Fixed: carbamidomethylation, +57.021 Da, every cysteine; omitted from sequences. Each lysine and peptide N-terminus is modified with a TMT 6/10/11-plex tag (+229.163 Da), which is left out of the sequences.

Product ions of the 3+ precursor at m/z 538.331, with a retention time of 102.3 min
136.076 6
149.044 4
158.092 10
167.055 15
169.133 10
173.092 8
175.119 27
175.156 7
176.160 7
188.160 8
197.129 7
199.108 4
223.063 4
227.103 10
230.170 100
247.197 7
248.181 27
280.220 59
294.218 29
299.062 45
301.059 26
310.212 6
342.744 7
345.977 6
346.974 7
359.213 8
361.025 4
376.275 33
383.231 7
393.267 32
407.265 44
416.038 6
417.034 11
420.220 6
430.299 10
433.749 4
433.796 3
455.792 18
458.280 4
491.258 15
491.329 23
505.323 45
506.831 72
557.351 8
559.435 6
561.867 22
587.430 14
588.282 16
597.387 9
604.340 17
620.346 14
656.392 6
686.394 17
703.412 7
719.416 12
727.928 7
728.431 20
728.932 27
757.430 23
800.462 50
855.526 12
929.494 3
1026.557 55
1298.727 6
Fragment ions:
m/z 158.09: y1-NH3
m/z 175.12: y1
m/z 230.17: intact tag
m/z 294.22: b1++
m/z 310.21: internal PVL
m/z 342.74: b2++
m/z 407.27: b3++
m/z 420.22: y4
m/z 455.79: b4++
m/z 491.26: y5
m/z 505.32: b5++
m/z 559.44: a1
m/z 561.87: b6++
m/z 587.43: b1
m/z 597.39: b7++
m/z 604.34: y6
m/z 703.41: y7
m/z 800.46: y8
m/z 1026.56: y10
Best candidate: KPEPVLATGSR
Assignment confidence: confident
Chemical formula: C66[13C]8H127N17[15N]2O20
Theoretical neutral mass: 1611.9714 Da
Matched intensity: 43%
Bond coverage: 8 of 10
From protein: Bone morphogenetic protein 1 (BMP1, P13497)

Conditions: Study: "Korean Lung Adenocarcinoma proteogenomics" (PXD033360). The sample is from Homo sapiens. The protease used was trypsin. MS2 spectra: HCD, acquired on Q Exactive.